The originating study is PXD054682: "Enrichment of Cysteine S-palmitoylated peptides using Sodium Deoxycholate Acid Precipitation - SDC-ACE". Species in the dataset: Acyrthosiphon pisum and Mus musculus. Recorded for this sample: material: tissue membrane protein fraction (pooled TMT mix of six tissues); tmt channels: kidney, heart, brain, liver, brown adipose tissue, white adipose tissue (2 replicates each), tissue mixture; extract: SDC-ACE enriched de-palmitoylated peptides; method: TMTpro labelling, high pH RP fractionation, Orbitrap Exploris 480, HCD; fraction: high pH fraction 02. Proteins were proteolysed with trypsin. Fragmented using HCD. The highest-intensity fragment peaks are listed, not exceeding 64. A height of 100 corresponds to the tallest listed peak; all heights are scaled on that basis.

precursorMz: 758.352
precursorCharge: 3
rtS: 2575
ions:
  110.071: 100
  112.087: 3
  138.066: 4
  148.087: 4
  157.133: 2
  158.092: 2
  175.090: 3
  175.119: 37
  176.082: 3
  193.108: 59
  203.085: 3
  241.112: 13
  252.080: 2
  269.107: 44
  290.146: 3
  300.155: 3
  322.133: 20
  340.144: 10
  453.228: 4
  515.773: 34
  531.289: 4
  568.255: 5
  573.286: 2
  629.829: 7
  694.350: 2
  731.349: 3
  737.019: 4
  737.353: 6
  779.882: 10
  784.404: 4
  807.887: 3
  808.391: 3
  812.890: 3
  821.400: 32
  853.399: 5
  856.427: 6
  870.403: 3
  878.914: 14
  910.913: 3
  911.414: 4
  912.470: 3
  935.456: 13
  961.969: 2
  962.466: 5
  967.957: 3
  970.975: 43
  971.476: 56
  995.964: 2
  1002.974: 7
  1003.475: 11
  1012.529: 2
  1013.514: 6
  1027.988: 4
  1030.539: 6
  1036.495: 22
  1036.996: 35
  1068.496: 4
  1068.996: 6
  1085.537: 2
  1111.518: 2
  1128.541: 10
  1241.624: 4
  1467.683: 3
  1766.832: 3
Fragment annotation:
175.119,y1
290.146,y2
531.289,y4
1030.539,y8
515.773,y8++
573.286,y9++
629.829,y10++
694.350,y11++
779.882,y13++
853.399,y14++
910.913,y15++
1002.974,y17++
1068.496,y18++
269.107,b2
340.144,b3
453.228,b4
568.255,b5
158.092,y1-NH3
784.404,y6-NH3
912.470,y7-NH3
1012.529,y8-H2O
1013.514,y8-NH3
1128.541,y9-NH3
1241.624,y10-NH3
821.400,y14-CH4SO++
878.914,y15-CH4SO++
970.975,y17-CH4SO++
1036.495,y18-CH4SO++
322.133,b3-H2O
241.112,a2
737.019,p-CH4SO+++
175.090,int. MA-CO
203.085,int. MA
300.155,int. ALD
110.071,immonium H
112.087,immonium R-NH3
737.353,p-CH4SO+++ 13C
911.414,y15++ 13C
971.476,y17-CH4SO++ 13C
1003.475,y17++ 13C
1036.996,y18-CH4SO++ 13C
1068.996,y18++ 13C
Match: HMALDM[Oxidation]GNEIDTQNRQIDR
ID confidence: secure
Other candidates: none
Mods: oxidation on M6; Molecular formula: C90H149N31O34S2; Monoisotopic mass: 2272.0325 Da; Share of listed intensity explained: 82%; Bonds covered: 13 of 18; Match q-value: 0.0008; Taxon: Mus musculus; Observed mass: 2272.034 Da; Order not shown by the fragments: G7-N8, T12-R15, Q16-I17